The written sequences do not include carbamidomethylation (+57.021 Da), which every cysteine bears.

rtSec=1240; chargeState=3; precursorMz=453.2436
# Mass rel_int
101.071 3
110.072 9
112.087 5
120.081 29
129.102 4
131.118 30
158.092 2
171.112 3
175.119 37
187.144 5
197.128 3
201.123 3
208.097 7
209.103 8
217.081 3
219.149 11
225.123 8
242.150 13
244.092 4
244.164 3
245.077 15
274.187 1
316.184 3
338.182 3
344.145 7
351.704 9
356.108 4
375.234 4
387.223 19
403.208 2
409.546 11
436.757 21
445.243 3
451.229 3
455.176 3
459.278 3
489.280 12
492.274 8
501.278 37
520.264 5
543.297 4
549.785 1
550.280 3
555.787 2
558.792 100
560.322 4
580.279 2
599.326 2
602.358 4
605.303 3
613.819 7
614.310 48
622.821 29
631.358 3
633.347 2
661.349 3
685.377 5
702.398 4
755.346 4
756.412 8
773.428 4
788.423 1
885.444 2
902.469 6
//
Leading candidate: LQDEVAAATAGRR
Posterior probability: 99%
Alternatives: none in contention
Elemental formula: C55H96N20O20
Precursor mass error: -1.5 ppm
Intensity explained: 68%
Bonds covered: 10 of 12
Source protein: Methyltransferase (FRAAL6820, Q0RAU7)
Precursor neutral mass: 1356.709 Da
Fragment assignments:
y_1	175.119
y_4	459.278
y_5	560.322
y_6	631.358
y_6(2+)	316.184
y_7	702.398
y_7(2+)	351.704
y_8(2+)	387.223
y_9(2+)	436.757
y_10(2+)	501.278
y_11(2+)	558.792
y_12(2+)	622.821
b_2	242.150
y_1-NH3	158.092
y_5-NH3	543.297
y_7-NH3	685.377
y_8-NH3	756.412
y_10-H2O(2+)	492.274
y_11-H2O(2+)	549.785
y_11-NH3(2+)	550.280
y_12-H2O(2+)	613.819
y_12-NH3(2+)	614.310
b_2-NH3	225.123
int VA	171.112
int DE-CO	217.081
int QD	244.092
int DE	245.077
int DEV	344.145
imm Q	101.071
imm R-NH3	112.087

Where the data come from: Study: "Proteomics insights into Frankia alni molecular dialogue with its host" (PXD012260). Biological source: Frankia alni ACN14a. Conditions of this sample: strain: ACN14a. enzyme=trypsin. The experiment used Q Exactive as its mass spectrometer.